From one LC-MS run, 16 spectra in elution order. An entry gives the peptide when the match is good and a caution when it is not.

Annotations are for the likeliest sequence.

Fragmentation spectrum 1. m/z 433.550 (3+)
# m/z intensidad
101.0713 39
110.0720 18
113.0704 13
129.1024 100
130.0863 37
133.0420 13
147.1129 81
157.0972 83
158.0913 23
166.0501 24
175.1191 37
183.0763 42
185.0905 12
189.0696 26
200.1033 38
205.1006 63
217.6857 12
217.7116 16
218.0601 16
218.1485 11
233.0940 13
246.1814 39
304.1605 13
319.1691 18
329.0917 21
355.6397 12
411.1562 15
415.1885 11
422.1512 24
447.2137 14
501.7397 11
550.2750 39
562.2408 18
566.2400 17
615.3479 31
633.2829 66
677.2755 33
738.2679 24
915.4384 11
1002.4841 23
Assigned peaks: 101.07 imm. Q, 129.10 y1-H2O, 130.09 y1-NH3, 147.11 y1, 183.08 b2-NH3, 200.10 b2, 501.74 y10^2+, 550.28 y11^2+, 615.35 y6, 1002.48 y10
Proposed peptide: AQPSDNAPAKGN[+0.9840]K
How sure: fairly high
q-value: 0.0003 | Species: Homo sapiens | Residues the ladder does not order: A1-Q2, S4-A7, P8-N12

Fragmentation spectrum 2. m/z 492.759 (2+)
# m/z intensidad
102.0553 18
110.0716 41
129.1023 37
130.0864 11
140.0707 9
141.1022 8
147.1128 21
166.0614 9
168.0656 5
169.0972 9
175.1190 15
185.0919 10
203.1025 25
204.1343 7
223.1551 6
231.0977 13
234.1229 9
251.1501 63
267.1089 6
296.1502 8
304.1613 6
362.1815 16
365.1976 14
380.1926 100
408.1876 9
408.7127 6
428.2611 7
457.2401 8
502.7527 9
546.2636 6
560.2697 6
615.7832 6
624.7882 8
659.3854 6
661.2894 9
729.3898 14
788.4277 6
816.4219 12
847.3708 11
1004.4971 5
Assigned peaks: 102.06 imm. E, 141.10 a2, 169.10 b2, 175.12 y1, 304.16 y2, 365.20 y6^2+, 408.71 y7^2+, 457.24 y8^2+, 729.39 y6, 816.42 y7
Proposed peptide: APSPAKEER
How sure: high
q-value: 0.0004 | Species: Homo sapiens | Residues the ladder does not order: P4-E7

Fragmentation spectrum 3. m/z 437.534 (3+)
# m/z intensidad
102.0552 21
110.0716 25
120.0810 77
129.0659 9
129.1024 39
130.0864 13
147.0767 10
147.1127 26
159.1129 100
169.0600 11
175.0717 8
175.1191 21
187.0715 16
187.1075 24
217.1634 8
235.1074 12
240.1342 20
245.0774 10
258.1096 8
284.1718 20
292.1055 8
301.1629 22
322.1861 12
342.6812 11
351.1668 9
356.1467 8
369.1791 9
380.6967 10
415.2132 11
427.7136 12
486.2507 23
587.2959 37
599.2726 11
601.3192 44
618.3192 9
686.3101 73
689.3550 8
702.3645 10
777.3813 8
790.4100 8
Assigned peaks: 102.06 imm. E, 120.08 imm. F, 129.10 y1-H2O, 130.09 y1-NH3, 147.11 y1, 187.11 y2-NH3, 235.11 a2, 618.32 y6, 689.36 y7, 790.41 y8
Proposed peptide: FDEETAN[+0.9840]NKGGK
How sure: low
Competing matches: FDEETANN[+0.9840]KGGK - very low
Too few site-determining ions to place the modification firmly.
Species: Homo sapiens

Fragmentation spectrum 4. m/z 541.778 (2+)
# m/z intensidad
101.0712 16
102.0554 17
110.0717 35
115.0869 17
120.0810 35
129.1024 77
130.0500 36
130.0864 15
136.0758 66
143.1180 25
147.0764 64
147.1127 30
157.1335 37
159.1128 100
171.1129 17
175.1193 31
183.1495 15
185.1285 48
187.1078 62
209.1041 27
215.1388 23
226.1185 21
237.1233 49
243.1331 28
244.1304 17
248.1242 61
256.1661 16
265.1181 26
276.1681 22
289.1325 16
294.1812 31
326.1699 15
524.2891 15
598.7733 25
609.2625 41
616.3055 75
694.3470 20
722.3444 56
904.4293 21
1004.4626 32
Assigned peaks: 101.07 imm. Q, 102.06 imm. E, 110.07 imm. H, 130.05 y1-NH3, 147.08 y1, 187.11 a2, 248.12 y2, 609.26 b6, 694.35 a7, 722.34 b7
Proposed peptide: VDHGAEIITQ
How sure: medium

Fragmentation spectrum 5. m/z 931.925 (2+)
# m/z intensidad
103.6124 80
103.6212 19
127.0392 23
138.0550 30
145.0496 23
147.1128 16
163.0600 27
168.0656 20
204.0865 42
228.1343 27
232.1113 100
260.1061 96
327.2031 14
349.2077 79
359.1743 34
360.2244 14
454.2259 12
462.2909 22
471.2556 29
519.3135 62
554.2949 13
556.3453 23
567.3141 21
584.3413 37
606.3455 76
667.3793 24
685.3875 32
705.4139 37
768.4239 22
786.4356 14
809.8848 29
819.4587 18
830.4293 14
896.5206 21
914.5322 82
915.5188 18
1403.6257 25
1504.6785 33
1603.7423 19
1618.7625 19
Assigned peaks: 147.11 y1, 232.11 a2, 260.11 b2, 359.17 b3, 360.22 y3, 1403.63 y14, 1504.68 y15, 1603.74 y16
Proposed peptide: C[+57.0215]VVTGEDGSESEAT[-18.0106]VNVK
How sure: very low
Competing matches: C[+57.0215]VVTGED[-18.0106]GSESEATVNVK - very low; C[+57.0215]VVTGE[-18.0106]DGSESEATVNVK - very low; C[+57.0215]VVTGEDGSE[-18.0106]SEATVNVK - very low
Too few site-determining ions to place the modification firmly.

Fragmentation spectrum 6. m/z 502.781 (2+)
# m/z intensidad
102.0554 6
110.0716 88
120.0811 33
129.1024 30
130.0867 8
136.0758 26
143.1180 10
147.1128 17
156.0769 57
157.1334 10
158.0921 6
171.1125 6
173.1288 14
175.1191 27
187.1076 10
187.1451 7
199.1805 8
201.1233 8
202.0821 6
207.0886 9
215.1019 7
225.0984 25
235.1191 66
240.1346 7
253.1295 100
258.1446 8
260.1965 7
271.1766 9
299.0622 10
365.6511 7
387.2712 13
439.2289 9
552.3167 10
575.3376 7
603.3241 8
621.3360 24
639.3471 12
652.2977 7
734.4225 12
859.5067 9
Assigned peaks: 110.07 imm. H, 156.08 y1, 173.13 IS-CO internal, 201.12 IS internal, 207.09 b2-H2O, 225.10 b2, 235.12 y2-H2O, 253.13 y2, 439.23 b4, 552.32 b5, 621.34 b6-H2O, 639.35 b6, 734.42 b7-H2O
Proposed peptide: HSTLISIPH
How sure: high
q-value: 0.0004 | Species: Homo sapiens | Residues the ladder does not order: H1-S2, T3-L4

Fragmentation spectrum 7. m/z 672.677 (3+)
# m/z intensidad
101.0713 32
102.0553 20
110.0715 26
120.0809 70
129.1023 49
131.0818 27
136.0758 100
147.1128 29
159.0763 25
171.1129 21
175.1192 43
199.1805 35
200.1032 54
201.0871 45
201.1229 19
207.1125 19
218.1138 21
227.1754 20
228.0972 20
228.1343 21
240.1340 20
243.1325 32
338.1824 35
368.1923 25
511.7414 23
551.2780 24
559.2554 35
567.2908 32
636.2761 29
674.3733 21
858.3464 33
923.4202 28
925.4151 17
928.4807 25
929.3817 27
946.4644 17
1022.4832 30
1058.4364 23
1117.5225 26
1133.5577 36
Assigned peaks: 101.07 imm. Q, 102.06 imm. E, 110.07 imm. H, 200.10 y2-H2O, 201.09 b2, 218.11 y2, 923.42 b9, 1133.56 b11
Proposed peptide: AEGLGHEQTPLPAAQAQVQA
How sure: low

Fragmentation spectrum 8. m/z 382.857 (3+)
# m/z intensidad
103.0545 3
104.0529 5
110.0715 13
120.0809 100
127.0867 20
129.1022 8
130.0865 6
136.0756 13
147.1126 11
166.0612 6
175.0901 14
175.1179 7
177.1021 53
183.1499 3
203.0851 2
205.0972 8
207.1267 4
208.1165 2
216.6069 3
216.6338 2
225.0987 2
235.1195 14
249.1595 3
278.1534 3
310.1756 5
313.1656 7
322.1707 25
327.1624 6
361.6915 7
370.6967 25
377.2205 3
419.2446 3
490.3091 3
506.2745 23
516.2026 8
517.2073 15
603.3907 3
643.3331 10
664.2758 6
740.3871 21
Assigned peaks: 104.05 imm. M, 110.07 imm. H, 120.08 imm. F, 175.09 AM-CO internal, 175.12 y1, 177.10 a2, 203.09 AM internal, 205.10 b2, 225.10 HS internal, 235.12 PH internal, 313.17 y5-H2O^2+, 322.17 y5^2+, 361.69 y6-H2O^2+, 370.70 y6^2+, 419.24 y3, 506.27 y4, 643.33 y5, 740.39 y6
Proposed peptide: GFAMPHSIMR
How sure: high
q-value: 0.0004 | Residues the ladder does not order: G1-F2, A3-M4, I8-M9

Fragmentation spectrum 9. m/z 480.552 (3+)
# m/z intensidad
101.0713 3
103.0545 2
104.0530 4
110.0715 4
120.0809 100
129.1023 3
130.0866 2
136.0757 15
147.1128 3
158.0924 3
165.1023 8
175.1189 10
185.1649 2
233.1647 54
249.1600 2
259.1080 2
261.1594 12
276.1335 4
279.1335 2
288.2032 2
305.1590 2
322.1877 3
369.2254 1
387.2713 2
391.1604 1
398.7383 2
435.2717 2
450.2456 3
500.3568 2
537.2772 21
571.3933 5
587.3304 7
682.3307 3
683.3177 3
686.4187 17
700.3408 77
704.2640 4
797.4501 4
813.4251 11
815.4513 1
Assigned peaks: 104.05 imm. M, 110.07 imm. H, 120.08 imm. F, 136.08 imm. Y, 158.09 y1-NH3, 175.12 y1, 288.20 y2, 435.27 y3, 587.33 y5-H2O, 704.26 b7
Proposed peptide: SGSHGYDMST[-18.0106]FIR
How sure: very low
Competing matches: SGSHGYDMS[-18.0106]TFIR - very low
Too few site-determining ions to place the modification firmly.

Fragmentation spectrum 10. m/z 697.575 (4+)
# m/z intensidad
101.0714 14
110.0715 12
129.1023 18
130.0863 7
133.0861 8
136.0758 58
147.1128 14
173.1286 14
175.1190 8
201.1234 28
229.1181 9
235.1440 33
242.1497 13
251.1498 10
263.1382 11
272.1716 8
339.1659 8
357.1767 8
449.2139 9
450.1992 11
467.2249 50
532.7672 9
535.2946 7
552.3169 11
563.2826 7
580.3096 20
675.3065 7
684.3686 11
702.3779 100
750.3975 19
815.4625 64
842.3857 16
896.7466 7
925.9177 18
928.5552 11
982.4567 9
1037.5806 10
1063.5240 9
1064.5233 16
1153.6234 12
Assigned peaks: 101.07 imm. Q, 110.07 imm. H, 129.10 y1-H2O, 130.09 y1-NH3, 136.08 imm. Y, 147.11 y1, 235.14 a2, 263.14 b2, 675.31 y13^2+, 842.39 y23^3+, 896.75 y24^3+, 925.92 y18^2+, 982.46 y19^2+
Proposed peptide: VYYFNHITNASQWERPSGN[+0.9840]SSSGGK
How sure: low
Competing matches: VYYFNHITN[+0.9840]ASQWERPSGNSSSGGK - very low
Too few site-determining ions to place the modification firmly.

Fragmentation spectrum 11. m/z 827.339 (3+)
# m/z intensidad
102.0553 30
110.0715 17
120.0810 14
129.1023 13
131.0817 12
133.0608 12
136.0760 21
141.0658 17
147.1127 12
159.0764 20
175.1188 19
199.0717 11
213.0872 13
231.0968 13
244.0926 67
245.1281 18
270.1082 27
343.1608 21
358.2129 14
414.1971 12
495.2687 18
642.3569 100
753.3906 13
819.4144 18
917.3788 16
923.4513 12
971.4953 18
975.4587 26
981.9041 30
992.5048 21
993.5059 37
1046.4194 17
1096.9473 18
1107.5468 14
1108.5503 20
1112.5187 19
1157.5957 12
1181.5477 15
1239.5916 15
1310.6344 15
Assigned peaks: 102.06 imm. E, 110.07 imm. H, 120.08 imm. F, 131.08 a2, 141.07 b2-H2O, 159.08 b2, 175.12 y1, 213.09 DP internal, 231.10 ET internal, 270.11 b3-H2O, 642.36 y5, 917.38 y16^2+, 975.46 y8, 981.90 y17^2+, 1046.42 y18^2+, 1096.95 y19^2+, 1112.52 y9
Proposed peptide: ASETEEN[-17.0265]GSDSFMHSMDPQLER
How sure: very low

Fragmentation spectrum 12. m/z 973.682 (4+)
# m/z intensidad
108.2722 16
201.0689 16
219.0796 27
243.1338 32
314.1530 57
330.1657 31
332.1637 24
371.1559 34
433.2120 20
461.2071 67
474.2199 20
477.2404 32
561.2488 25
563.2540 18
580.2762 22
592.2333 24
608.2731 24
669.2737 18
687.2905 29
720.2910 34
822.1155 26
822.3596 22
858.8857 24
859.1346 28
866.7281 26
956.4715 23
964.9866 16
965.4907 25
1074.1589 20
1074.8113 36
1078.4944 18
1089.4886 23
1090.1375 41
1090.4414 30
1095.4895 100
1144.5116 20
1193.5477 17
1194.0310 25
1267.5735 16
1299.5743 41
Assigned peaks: 201.07 b2-H2O, 219.08 b2, 243.13 LE internal, 314.15 b3-H2O, 330.17 SLE internal, 332.16 b3, 371.16 PTGD internal, 433.21 a4, 461.21 b4, 580.28 a5, 592.23 y4, 608.27 b5, 720.29 y5, 866.73 y24^3+, 1095.49 y31^3+, 1144.51 y32^3+, 1193.55 y22^2+, 1267.57 y24-CH4SO^2+, 1299.57 y24^2+
Proposed peptide: MSLEFPTGDSTQPN[+0.9840]GGLSHTGTPKPSGVQM[+15.9949]DQPC[+57.0215]C[+57.0215]R
How sure: very low

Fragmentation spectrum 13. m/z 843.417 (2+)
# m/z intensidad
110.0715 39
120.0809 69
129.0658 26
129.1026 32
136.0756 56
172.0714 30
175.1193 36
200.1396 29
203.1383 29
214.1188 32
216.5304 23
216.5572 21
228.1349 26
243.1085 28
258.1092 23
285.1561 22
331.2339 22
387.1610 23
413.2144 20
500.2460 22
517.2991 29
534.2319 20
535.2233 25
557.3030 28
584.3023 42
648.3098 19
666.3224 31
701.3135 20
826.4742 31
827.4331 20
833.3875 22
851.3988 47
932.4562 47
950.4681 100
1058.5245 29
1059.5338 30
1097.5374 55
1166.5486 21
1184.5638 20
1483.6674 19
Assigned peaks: 110.07 imm. H, 120.08 imm. F, 129.07 GA internal, 172.07 GN internal, 200.14 NI-CO internal, 203.14 y2, 228.13 NI internal, 243.11 AGN internal, 258.11 b2, 285.16 GNI internal, 535.22 b5-H2O, 648.31 b6-H2O, 666.32 b6, 833.39 b9-H2O, 851.40 b9, 932.46 b10-H2O, 950.47 b10, 1097.54 b11, 1166.55 b12-H2O, 1184.56 b12, 1483.67 b16
Proposed peptide: EQASHLGGAVFSGAGNIA
How sure: fairly high
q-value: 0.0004 | Species: Homo sapiens | Residues the ladder does not order: E1-Q2, A3-L6, G7-A9, G13-N16, I17-A18

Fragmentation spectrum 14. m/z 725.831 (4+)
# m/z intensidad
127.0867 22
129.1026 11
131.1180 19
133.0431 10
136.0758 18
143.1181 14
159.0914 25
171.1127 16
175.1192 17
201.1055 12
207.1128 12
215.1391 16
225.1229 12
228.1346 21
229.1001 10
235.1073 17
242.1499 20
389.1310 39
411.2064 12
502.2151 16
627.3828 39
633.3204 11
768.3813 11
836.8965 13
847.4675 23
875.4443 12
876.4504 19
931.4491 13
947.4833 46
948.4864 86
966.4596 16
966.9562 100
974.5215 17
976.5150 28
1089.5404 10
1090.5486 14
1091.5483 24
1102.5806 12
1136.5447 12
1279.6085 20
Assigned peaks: 127.09 a2, 129.10 y1-H2O, 133.04 imm. C(cam), 136.08 imm. Y, 159.09 imm. W, 768.38 y7, 931.45 y8
Proposed peptide: GPN[+0.9840]GASAGVAAQHSQC[+57.0215]FAAWYGHC[+57.0215]PGLK
How sure: low

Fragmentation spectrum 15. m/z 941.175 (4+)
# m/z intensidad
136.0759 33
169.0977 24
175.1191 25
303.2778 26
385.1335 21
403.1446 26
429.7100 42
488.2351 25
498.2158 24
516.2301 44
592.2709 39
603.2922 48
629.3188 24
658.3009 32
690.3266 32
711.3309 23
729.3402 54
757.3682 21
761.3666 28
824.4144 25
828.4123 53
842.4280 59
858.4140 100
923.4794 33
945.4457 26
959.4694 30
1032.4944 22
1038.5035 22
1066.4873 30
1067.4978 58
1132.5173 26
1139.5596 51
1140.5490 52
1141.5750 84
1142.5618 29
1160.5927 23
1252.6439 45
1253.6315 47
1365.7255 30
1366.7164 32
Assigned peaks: 136.08 imm. Y, 175.12 y1, 429.71 y8^2+, 603.29 y5, 690.33 y6, 761.37 y7, 858.41 y8, 945.45 y9, 1066.49 b10, 1132.52 y21^2+
Proposed peptide: LSDSSFMANLPN[+0.9840]GYMTDLQRPDSSTSSPASPAMER
How sure: medium
Competing matches: LSDSSFMANLPNGYMTDLQ[+0.9840]RPDSSTSSPASPAMER - very low
Too few site-determining ions to place the modification firmly.
Species: Homo sapiens

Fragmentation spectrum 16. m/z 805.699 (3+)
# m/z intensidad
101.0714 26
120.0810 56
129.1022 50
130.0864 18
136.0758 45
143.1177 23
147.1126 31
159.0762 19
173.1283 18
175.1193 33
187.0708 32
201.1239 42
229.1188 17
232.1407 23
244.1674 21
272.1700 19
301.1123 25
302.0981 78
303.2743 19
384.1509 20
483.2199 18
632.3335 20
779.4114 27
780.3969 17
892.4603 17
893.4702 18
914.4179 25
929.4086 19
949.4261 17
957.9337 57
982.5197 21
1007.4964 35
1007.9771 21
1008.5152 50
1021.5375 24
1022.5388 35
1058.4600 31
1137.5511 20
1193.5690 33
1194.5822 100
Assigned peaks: 101.07 imm. Q, 120.08 imm. F, 175.12 y1, 301.11 b3, 384.15 b4-H2O, 483.22 b5-H2O, 914.42 y15^2+, 929.41 y7, 949.43 y16-NH3^2+, 957.93 y16^2+
Proposed peptide: N[+0.9840]GQTVSGLDANWLEHMSDHFR
How sure: fairly high
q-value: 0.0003 | Species: Homo sapiens | Residues the ladder does not order: N1-Q3, T4-V5, G7-E14, H15-F20

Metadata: Taxon: Homo sapiens. Non-targeted proteomics of post-mortem brain tissue from Parkinson's disease patients with a GBA1 mutation, idiopathic Parkinson's disease patients and matched controls. The study asks how protein levels and pathways differ between these groups across five brain regions. Experimental condition: material: brain tissue; clinical group: idiopathic Parkinson's disease. For digestion, trypsin was used. MS/MS on Q Exactive HF, fragmentation by HCD.